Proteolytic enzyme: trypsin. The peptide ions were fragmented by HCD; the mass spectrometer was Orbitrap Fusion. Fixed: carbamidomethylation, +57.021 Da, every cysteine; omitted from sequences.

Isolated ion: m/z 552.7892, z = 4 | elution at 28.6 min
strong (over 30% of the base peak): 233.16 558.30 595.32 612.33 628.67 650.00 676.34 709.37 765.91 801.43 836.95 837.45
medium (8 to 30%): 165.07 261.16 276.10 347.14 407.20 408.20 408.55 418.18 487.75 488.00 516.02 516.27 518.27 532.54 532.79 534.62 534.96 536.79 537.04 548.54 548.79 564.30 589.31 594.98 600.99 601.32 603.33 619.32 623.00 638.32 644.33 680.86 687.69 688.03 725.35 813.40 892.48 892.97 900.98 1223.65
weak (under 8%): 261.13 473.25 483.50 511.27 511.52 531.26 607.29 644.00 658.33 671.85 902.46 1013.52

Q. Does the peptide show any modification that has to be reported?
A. Affirmative: oxidation on M3.

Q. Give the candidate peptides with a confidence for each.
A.
1. FLM(+15.99)QAAIGHPLTVHGTGGQTR: 99%

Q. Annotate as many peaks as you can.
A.
518.27 y5+
619.32 y6+ +T
676.34 y7+ +G
813.40 y8+ +H
407.20 y8++
1013.52 y10+ +TV
1223.65 y12+ +PL
612.33 y12++
408.55 y12+++
680.86 y13++ +H
709.37 y14++ +G
473.25 y14+++
765.91 y15++ +I
801.43 y16++ +A
534.62 y16+++
836.95 y17++ +A
558.30 y17+++
900.98 y18++ +Q
600.99 y18+++
650.00 y19+++ +M(+15.99)
487.75 y19++++
687.69 y20+++ +L
516.02 y20++++
261.16 b2+ +FL
408.20 b3+ +M(+15.99)
607.29 b5+ +QA
564.30 b16+++
658.33 y7-H2O+
603.33 y12-H2O++
671.85 y13-H2O++
892.48 y18-NH3++
589.31 b11-H2O++
233.16 a2+
536.79 precursor-CH4SO++++
548.54 precursor-NH3++++
261.13 internal LM(+15.99)
276.10 internal M(+15.99)Q
347.14 internal M(+15.99)QA
418.18 internal M(+15.99)QAA
488.00 y19++++ 13C
516.27 y20++++ 13C
534.96 y16+++ 13C
537.04 precursor-CH4SO++++ 13C
548.79 precursor-NH3++++ 13C
601.32 y18+++ 13C
688.03 y20+++ 13C
837.45 y17++ 13C